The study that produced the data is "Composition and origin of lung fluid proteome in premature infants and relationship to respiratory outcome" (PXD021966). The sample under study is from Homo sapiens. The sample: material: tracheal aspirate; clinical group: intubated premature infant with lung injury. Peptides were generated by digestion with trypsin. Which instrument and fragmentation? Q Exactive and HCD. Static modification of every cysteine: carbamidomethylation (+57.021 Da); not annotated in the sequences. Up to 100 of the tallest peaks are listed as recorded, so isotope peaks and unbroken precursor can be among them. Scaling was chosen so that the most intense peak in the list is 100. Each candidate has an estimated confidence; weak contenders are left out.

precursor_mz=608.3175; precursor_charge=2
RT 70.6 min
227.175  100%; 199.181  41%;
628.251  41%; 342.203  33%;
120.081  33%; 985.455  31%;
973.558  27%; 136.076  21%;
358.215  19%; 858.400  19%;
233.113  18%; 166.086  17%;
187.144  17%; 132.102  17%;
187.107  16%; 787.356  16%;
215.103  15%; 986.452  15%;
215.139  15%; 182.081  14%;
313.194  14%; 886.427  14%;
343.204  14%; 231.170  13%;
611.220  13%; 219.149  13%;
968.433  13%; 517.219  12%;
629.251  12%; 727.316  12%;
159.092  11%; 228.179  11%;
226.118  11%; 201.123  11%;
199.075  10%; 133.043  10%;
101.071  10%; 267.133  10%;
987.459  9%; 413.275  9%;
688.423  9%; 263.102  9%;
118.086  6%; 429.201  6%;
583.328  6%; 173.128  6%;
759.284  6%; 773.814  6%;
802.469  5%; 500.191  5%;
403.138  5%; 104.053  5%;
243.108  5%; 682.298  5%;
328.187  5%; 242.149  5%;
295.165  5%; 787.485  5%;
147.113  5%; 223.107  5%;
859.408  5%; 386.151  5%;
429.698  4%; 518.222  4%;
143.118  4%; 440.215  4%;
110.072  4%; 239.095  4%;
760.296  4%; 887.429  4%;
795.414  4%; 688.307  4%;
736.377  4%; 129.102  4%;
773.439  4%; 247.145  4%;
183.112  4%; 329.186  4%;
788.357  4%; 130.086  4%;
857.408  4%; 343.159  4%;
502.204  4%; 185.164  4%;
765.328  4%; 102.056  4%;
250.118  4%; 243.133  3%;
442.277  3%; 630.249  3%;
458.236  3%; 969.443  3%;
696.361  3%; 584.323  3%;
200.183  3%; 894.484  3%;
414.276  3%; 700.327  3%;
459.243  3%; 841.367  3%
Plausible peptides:
* LLMPQCNQVL	firm
Modifications: only the fixed ones; Theoretical neutral mass: 1214.6152 Da; Precursor mass error: +4.4 ppm; Explained intensity: 46%; Source protein: Pulmonary surfactant-associated protein B (SFTPB, P07988); Protein positions: 107-116; Measured neutral mass: 1214.620 Da; Termini: one end was not made by the enzyme; Order not fixed by the main ion series: P4-Q5, C6-N7
Marked peaks: 101.07 [immonium Q], 104.05 [immonium M], 132.10 [y1], 133.04 [immonium C(cam)], 199.18 [a2], 200.18 [a2 13C], 227.18 [b2], 228.18 [b2 13C], 231.17 [y2], 342.20 [y3-NH3], 343.20 [y3-NH3 13C], 358.22 [b3], 386.15 [PQC internal], 403.14 [QCN internal], 500.19 [PQCN internal], 502.20 [CNQV internal], 583.33 [b5], 628.25 [PQCNQ internal], 629.25 [PQCNQ internal 13C], 630.25 [PQCNQ internal 13C2], 727.32 [PQCNQV internal], 857.41 [b7], 858.40 [y7], 859.41 [y7 13C], 968.43 [b8-NH3], 969.44 [b8-NH3 13C], 985.46 [b8], 986.45 [b8 13C], 987.46 [b8 13C2]